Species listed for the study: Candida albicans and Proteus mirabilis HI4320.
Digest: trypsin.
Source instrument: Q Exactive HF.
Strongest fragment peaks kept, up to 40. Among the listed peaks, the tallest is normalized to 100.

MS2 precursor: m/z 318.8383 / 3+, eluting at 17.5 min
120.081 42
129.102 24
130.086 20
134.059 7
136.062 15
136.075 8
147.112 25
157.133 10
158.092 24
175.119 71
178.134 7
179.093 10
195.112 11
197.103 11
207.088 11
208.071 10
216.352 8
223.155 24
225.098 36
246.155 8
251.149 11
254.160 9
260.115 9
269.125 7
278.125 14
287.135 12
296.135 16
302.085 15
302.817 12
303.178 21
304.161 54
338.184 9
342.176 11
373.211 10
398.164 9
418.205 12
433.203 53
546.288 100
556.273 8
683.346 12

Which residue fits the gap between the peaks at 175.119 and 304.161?
Between the peaks lies a gap of 129.042, matching glutamate (E), for which the residue mass is 129.043.

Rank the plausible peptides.
LASHIEER, near certain, 99%

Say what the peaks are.
a2: 157.133
y1-NH3: 158.092
y1: 175.119
int(SH-CO): 197.103
int(SH-H2O): 207.088
int(HI-CO): 223.155
int(SH): 225.098
int(HI): 251.149
int(ASH-H2O): 278.125
y2-NH3: 287.135
int(ASH): 296.135
y2: 304.161
int(SHI): 338.184
y5^2: 342.176
y3: 433.203
y4: 546.288
y5: 683.346

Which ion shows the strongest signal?
The ion y4 gives the peak at m/z 546.288; it corresponds to the last 4 residues (IEER), charge 1+.

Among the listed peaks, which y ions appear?
y1, y2, y3, y4 and y5.

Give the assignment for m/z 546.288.
For m/z 546.288, the assignment is y4: the last 4 residues (IEER), charge 1+.

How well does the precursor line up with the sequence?
The error is 0.0 ppm, given a calculated m/z of 318.8383.